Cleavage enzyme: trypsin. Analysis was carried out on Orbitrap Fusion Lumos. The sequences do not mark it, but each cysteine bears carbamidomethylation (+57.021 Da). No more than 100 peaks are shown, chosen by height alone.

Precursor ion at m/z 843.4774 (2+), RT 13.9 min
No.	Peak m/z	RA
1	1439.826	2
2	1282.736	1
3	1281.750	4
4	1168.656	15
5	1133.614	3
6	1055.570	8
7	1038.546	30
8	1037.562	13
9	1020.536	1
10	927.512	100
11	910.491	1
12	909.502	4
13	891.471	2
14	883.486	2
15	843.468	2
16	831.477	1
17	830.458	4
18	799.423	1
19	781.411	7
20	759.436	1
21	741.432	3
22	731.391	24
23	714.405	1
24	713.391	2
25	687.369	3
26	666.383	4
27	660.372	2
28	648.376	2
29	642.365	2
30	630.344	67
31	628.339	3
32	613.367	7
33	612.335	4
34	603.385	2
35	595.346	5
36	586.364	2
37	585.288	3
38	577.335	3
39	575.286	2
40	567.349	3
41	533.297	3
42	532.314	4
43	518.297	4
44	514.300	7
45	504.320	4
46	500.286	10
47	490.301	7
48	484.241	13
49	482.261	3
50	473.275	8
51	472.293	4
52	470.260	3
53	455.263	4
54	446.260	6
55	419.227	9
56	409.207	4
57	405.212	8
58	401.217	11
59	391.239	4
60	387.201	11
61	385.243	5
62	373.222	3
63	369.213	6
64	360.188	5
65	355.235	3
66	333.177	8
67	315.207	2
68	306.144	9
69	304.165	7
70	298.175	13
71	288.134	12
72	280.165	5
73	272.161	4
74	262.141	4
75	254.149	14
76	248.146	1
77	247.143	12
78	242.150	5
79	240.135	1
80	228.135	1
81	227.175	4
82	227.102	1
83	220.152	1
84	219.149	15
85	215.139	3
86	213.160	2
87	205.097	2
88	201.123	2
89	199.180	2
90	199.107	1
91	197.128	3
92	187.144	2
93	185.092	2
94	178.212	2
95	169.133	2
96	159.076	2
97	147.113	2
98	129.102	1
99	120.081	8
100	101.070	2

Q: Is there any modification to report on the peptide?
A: No, none to report.

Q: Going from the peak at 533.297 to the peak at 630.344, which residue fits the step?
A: The spacing comes out at 97.047. That corresponds to proline (P), residue mass 97.053.

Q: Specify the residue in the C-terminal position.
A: The residue is lysine (K).

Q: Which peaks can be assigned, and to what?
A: 101.070 is Imm-Q; 120.081 is Imm-F; 129.102 is y1-H2O; 147.113 is y1; 159.076 is internal GT; 169.133 is internal PV-CO; 185.092 is internal PS; 187.144 is internal TL-CO; 197.128 is internal PV; 199.107 is internal TP; 199.180 is internal LL-CO; 201.123 is internal VT; 205.097 is internal FG; 215.139 is internal TL; 219.149 is a2; 220.152 is a2 M+1; 227.175 is internal LL; 242.150 is internal LQ; 247.143 is b2; 248.146 is b2 M+1; 254.149 is internal GTL-H2O; 262.141 is y2; 272.161 is internal GTL; 280.165 is internal PVT-H2O; 288.134 is internal FGT-H2O; 298.175 is internal PVT; 304.165 is b3; 306.144 is internal FGT; 333.177 is y3; 355.235 is internal LLQ; 369.213 is internal PSLA; 385.243 is internal GTLL; 387.201 is b4-H2O; 405.212 is b4; 419.227 is internal FGTL; 446.260 is y4; 482.261 is internal PVTPS; 484.241 is internal PSLAD; 490.301 is a5; 500.286 is b5-H2O; 518.297 is b5; 533.297 is y5; 595.346 is internal PVTPSL; 612.335 is y6-H2O; 613.367 is b6-H2O; 630.344 is y6; 731.391 is y7; 741.432 is b7-H2O; 759.436 is b7; 830.458 is y8; 909.502 is y9-H2O; 910.491 is y9-NH3; 927.512 is y9; 1037.562 is y10-H2O; 1038.546 is y10-NH3; 1055.570 is y10; 1168.656 is y11

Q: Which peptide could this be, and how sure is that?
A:
* VFGTLLQPVTPSLADK, 99%

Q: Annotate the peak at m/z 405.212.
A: m/z 405.212 is assigned as b4, that is, the first 4 residues (VFGT), charge 1+.